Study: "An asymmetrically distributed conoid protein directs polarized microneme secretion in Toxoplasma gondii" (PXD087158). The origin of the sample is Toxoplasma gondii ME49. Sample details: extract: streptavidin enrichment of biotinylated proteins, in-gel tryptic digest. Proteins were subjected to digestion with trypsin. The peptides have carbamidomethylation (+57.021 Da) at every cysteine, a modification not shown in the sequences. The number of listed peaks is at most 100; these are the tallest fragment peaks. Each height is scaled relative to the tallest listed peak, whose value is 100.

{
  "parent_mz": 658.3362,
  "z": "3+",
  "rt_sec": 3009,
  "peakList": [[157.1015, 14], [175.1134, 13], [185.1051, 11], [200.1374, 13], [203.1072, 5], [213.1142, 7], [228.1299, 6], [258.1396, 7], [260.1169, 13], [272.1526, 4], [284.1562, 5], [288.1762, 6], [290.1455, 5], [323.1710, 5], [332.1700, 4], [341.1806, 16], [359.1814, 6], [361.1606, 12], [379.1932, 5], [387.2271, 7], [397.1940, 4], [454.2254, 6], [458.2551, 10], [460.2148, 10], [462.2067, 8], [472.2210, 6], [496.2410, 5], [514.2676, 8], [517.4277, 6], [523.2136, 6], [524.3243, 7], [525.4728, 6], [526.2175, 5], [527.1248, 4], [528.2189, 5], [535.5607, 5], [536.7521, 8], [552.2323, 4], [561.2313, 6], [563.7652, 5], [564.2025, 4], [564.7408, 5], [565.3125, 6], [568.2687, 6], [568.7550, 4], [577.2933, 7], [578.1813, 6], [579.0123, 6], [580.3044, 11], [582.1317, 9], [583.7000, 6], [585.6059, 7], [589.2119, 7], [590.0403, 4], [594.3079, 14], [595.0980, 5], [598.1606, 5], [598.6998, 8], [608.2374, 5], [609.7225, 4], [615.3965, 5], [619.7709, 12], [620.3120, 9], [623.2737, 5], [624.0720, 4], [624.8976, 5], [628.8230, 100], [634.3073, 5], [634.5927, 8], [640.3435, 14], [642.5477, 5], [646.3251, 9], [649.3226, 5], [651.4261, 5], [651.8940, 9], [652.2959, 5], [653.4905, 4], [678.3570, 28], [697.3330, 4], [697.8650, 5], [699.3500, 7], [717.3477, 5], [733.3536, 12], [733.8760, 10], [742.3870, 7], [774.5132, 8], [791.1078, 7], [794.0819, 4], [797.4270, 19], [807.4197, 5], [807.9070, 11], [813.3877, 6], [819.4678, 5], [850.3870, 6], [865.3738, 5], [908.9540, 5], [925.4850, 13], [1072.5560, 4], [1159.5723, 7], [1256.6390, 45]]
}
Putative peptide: GVTTMQVPSFQGTDHVIR
Confidence: very high
Modifications: none
Chemical formula: C85H137N25O27S
Theoretical neutral mass: 1971.9836 Da
Precursor mass error: +1.6 ppm
Intensity explained: 33%
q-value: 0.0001
Organism: Toxoplasma gondii
Residues whose order the peaks leave open: G1-V2, P8-S9, G12-R18
Peaks accounted for: {"628.8230": "y11^2+", "1256.6390": "y11", "678.3570": "y12^2+", "797.4270": "y7", "341.1806": "b4-H2O", "925.4850": "y8", "807.9070": "y14^2+", "733.8760": "y13-NH3^2+", "620.3120": "y11-NH3^2+", "699.3500": "b7-H2O", "742.3870": "y13^2+", "472.2210": "b5-H2O", "908.9540": "y16^2+", "1072.5560": "y9"}